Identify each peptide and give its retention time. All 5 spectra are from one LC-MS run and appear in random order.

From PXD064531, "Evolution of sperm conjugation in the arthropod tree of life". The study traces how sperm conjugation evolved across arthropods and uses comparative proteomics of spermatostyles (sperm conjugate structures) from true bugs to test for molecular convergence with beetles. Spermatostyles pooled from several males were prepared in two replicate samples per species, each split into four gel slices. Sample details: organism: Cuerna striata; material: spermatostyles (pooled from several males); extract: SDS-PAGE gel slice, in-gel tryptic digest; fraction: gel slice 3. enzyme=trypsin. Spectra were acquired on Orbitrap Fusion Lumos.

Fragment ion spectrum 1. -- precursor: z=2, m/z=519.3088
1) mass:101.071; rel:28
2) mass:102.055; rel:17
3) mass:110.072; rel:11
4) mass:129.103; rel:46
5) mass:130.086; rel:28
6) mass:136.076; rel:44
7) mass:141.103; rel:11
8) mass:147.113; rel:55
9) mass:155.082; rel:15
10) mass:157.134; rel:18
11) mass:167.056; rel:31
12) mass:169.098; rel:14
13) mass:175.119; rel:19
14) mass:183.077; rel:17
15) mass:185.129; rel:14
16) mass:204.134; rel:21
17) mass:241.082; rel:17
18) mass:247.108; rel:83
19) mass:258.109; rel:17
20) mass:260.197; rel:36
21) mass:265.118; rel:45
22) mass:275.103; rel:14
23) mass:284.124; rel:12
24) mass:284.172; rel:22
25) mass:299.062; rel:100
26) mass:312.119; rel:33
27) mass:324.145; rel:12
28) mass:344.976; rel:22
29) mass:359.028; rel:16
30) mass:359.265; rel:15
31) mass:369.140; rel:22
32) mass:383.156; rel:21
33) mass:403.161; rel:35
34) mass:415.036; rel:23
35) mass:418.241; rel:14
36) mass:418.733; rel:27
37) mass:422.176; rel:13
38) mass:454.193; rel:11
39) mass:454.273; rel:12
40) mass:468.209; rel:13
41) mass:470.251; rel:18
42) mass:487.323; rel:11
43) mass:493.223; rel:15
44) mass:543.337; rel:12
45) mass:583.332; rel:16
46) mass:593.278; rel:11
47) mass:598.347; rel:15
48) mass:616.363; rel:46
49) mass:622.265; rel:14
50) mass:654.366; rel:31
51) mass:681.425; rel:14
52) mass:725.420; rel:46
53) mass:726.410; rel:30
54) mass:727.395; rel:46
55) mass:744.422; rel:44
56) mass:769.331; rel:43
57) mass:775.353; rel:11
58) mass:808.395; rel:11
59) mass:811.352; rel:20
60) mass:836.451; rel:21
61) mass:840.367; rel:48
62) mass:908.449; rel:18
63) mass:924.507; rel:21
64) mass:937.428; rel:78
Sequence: IAQGLTHLGK
Posterior probability: 99%
Fragment ions: 147.113 -> y1, 129.103 -> y1-H2O, 101.071 -> Imm-Q, 130.086 -> y1-NH3, 418.733 -> y8-NH3++, 204.134 -> y2, 157.134 -> a2, 418.241 -> y8-H2O++, 185.129 -> b2, 454.273 -> y4, 110.072 -> Imm-H
Elution time: 41.5 minutes

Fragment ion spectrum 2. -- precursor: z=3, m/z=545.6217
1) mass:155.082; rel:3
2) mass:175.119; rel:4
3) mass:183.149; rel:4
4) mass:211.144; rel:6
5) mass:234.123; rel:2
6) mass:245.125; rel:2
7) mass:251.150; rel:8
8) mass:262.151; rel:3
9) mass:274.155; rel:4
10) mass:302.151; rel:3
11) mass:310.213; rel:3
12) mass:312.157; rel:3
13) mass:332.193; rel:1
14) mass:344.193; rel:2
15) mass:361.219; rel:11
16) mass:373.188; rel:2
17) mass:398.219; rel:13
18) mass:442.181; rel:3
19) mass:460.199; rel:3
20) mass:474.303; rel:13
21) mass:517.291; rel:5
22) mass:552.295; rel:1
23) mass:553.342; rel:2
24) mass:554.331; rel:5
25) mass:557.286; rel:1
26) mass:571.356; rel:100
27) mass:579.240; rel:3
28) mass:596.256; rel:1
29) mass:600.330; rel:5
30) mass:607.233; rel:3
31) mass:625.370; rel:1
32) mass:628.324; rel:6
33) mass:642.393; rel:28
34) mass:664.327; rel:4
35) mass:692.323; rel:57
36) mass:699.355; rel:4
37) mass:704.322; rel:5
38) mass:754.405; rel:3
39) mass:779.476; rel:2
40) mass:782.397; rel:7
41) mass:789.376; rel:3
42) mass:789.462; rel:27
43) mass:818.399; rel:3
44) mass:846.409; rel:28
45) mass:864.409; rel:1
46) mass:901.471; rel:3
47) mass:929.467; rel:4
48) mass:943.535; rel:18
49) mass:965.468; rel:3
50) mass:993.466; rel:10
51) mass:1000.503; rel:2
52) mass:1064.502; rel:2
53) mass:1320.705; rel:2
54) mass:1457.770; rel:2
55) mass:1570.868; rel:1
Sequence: LHFFM(ox)PGFAPLVSR
Posterior probability: 99%
Fragment ions: 571.356 -> y5, 692.323 -> b5, 642.393 -> y6, 789.462 -> y7, 943.535 -> y9, 474.303 -> y4, 398.219 -> b3, 361.219 -> y3, 993.466 -> b8, 251.150 -> b2, 782.397 -> b7-CH4SO, 628.324 -> b5-CH4SO, 211.144 -> int PL, 554.331 -> y5-NH3, 183.149 -> int PL-CO, 175.119 -> y1, 929.467 -> b8-CH4SO, 664.327 -> a5, 442.181 -> int FFM(ox), 789.376 -> b6, 302.151 -> int PGF, 155.082 -> int PG, 310.213 -> int PLV, 262.151 -> y2, 579.240 -> int HFFM(ox), 965.468 -> a8, 1457.770 -> y13-CH4SO, 344.193 -> y3-NH3, 1000.503 -> b9-CH4SO, 1320.705 -> y12-CH4SO, 245.125 -> y2-NH3, 1064.502 -> b9, 553.342 -> y5-H2O, 373.188 -> int PGFA, 625.370 -> y6-NH3
Elution time: 91.0 minutes

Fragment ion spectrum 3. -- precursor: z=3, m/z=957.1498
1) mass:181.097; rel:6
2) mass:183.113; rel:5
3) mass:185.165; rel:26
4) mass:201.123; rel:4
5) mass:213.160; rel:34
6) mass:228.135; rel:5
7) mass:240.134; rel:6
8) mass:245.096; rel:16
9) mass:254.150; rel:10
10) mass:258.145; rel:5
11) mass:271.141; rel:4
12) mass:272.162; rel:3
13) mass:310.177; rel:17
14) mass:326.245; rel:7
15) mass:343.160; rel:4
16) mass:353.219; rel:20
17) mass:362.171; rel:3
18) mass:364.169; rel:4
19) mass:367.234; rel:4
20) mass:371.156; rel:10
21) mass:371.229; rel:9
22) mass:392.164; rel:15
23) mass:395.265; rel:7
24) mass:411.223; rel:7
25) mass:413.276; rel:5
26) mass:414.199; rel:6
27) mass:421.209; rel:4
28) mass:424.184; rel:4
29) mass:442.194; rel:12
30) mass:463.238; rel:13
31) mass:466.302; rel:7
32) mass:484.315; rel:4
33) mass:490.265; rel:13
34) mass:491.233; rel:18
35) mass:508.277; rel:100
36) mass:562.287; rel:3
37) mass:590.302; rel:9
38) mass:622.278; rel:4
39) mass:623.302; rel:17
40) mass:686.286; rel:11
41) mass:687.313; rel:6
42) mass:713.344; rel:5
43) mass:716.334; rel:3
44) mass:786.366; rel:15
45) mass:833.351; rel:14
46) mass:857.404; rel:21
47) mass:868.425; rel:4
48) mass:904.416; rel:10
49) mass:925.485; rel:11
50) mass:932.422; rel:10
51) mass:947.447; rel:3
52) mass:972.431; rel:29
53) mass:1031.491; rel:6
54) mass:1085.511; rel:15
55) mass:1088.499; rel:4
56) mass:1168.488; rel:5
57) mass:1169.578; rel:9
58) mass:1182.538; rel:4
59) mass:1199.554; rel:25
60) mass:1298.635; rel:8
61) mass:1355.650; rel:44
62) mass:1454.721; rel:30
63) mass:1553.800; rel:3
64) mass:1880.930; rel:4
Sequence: VIISAPSADAPM(ox)FVVGVNLDAYDPTYK
Posterior probability: 99%
Fragment ions: 508.277 -> y4, 1355.650 -> y12, 213.160 -> b2, 1454.721 -> y13, 972.431 -> y8, 185.165 -> a2, 1199.554 -> y10, 857.404 -> y7, 491.233 -> int PM(ox)FV, 623.302 -> y5, 310.177 -> y2, 245.096 -> int PM(ox), 1085.511 -> y9, 786.366 -> y6, 392.164 -> int PM(ox)F, 490.265 -> y4-H2O, 442.194 -> int PSADA, 371.156 -> int PSAD, 254.150 -> int ISA-H2O, 1169.578 -> b12, 590.302 -> int PM(ox)FVV, 1298.635 -> y11, 466.302 -> b5-H2O, 395.265 -> b4-H2O, 326.245 -> b3, 411.223 -> y3, 414.199 -> int NLDA, 413.276 -> b4, 183.113 -> int IS-H2O, 228.135 -> int NL, 271.141 -> int GVN, 484.315 -> b5, 1182.538 -> y10-NH3, 201.123 -> int IS, 343.160 -> int NLD, 1553.800 -> y14, 362.171 -> int PTY, 272.162 -> int ISA
Elution time: 107.0 minutes

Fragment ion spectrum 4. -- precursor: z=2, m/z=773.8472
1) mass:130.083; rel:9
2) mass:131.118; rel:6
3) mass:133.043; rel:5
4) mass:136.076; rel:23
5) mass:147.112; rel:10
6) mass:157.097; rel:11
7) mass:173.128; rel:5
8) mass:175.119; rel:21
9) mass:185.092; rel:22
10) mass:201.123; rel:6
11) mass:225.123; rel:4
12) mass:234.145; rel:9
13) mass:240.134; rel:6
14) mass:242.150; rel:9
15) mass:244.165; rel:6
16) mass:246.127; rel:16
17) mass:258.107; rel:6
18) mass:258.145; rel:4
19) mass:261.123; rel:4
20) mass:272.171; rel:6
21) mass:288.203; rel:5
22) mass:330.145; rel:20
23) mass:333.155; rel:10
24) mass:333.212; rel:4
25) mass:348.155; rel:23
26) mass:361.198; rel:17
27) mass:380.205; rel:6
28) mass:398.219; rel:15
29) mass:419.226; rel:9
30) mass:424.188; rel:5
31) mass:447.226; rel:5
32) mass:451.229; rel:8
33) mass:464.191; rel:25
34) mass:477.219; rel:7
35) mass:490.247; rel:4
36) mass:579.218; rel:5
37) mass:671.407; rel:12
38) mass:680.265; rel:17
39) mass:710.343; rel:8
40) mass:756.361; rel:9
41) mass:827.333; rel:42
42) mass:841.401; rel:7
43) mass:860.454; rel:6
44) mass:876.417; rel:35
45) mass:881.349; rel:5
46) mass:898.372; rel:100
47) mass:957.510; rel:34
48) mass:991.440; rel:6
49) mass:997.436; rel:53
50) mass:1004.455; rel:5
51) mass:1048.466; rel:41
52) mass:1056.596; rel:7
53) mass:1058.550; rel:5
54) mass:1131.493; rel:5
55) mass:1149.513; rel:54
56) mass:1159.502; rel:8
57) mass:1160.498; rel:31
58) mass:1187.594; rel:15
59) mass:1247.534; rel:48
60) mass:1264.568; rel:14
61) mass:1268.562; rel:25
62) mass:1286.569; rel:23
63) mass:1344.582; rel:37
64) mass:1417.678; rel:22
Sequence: TTPSYVAFTDC(cam)ER
Posterior probability: 99%
Fragment ions: 898.372 -> y7, 997.436 -> y8, 1247.534 -> y10, 827.333 -> y6, 1344.582 -> y11, 1160.498 -> y9, 464.191 -> y3, 136.076 -> Imm-Y, 348.155 -> int PSY, 185.092 -> b2-H2O, 175.119 -> y1, 330.145 -> int PSY-H2O, 680.265 -> y5, 419.226 -> int VAFT, 881.349 -> y7-NH3, 447.226 -> int PSYV, 579.218 -> y4, 133.043 -> Imm-C(cam)
Elution time: 65.5 minutes

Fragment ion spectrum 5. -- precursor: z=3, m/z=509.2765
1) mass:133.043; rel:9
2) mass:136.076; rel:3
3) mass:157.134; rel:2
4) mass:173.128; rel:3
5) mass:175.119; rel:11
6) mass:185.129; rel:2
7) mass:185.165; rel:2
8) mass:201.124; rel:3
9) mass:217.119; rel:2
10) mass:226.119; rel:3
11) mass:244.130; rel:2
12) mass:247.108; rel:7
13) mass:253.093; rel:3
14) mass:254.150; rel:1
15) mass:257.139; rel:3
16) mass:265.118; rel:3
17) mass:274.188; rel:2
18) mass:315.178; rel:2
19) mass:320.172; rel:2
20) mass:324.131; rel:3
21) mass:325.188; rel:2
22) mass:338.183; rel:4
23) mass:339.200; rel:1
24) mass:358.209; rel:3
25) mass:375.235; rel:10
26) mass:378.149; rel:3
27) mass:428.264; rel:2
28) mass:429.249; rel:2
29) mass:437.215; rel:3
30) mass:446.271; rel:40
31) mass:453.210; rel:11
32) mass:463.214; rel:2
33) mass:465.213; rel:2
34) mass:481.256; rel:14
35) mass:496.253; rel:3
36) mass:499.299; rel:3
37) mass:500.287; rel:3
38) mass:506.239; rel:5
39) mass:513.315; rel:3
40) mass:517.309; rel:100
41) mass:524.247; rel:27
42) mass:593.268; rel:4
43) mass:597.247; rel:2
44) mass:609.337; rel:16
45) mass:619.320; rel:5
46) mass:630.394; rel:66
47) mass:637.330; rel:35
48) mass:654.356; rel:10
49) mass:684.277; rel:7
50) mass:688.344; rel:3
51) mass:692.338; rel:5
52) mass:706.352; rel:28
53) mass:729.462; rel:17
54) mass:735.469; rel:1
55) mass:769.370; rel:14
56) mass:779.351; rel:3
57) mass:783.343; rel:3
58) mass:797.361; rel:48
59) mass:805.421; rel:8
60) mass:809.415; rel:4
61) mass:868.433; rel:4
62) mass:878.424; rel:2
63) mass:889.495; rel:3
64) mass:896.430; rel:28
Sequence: SLHDALC(cam)VLAATVR
Posterior probability: 99%
Fragment ions: 517.309 -> y5, 630.394 -> y6, 797.361 -> b7, 446.271 -> y4, 637.330 -> b6, 896.430 -> b8, 524.247 -> b5, 729.462 -> y7, 609.337 -> a6, 769.370 -> a7, 175.119 -> y1, 453.210 -> b4, 375.235 -> y3, 133.043 -> Imm-C(cam), 506.239 -> b5-H2O, 619.320 -> b6-H2O, 868.433 -> a8, 338.183 -> b3, 201.124 -> b2, 889.495 -> y8, 358.209 -> y3-NH3, 253.093 -> int HD, 496.253 -> b9-H2O++, 499.299 -> y5-H2O, 324.131 -> int HDA, 437.215 -> int LHDA, 500.287 -> y5-NH3, 173.128 -> a2, 226.119 -> int AAT-H2O, 779.351 -> b7-H2O, 274.188 -> y2, 429.249 -> y4-NH3, 185.129 -> int AL, 157.134 -> int AL-CO, 428.264 -> y4-H2O, 244.130 -> int AAT, 878.424 -> b8-H2O, 320.172 -> b3-H2O
Elution time: 91.4 minutes